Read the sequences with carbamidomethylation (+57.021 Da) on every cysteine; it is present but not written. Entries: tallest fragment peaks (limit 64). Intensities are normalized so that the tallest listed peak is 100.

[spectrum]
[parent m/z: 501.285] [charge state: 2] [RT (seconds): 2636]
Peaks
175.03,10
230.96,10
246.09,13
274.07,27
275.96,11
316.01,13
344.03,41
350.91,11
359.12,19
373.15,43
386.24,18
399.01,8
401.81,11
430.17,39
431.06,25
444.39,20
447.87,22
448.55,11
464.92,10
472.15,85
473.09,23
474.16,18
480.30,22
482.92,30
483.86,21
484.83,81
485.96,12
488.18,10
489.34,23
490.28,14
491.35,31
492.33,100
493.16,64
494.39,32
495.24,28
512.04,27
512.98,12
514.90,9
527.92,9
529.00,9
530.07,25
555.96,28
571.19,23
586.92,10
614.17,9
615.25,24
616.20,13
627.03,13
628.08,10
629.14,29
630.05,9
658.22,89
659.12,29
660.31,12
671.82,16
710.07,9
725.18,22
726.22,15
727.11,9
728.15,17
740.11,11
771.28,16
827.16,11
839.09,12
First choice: DDISVVVVR - 99%
Modifications: none; Formula: C43H76N12O15; Theoretical neutral mass: 1000.5553 Da; Intensity explained: 44%; Backbone bonds with an ion: 7 of 8; Residues whose order the peaks leave open: none
Matched peaks: 175.03 -> y1, 274.07 -> y2, 373.15 -> y3, 472.15 -> y4, 571.19 -> y5, 658.22 -> y6, 771.28 -> y7, 386.24 -> y7 2+, 230.96 -> b2, 344.03 -> b3, 530.07 -> b5, 629.14 -> b6, 728.15 -> b7, 512.04 -> b5-H2O, 316.01 -> a3, 492.33 -> precursor-H2O 2+, 473.09 -> y4 M+1, 512.98 -> b5-H2O M+1, 630.05 -> b6 M+1, 659.12 -> y6 M+1

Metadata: The proteins had been digested by trypsin. Tandem mass spectra were obtained by CID. Fragment m/z values are accurate only to about 0.5.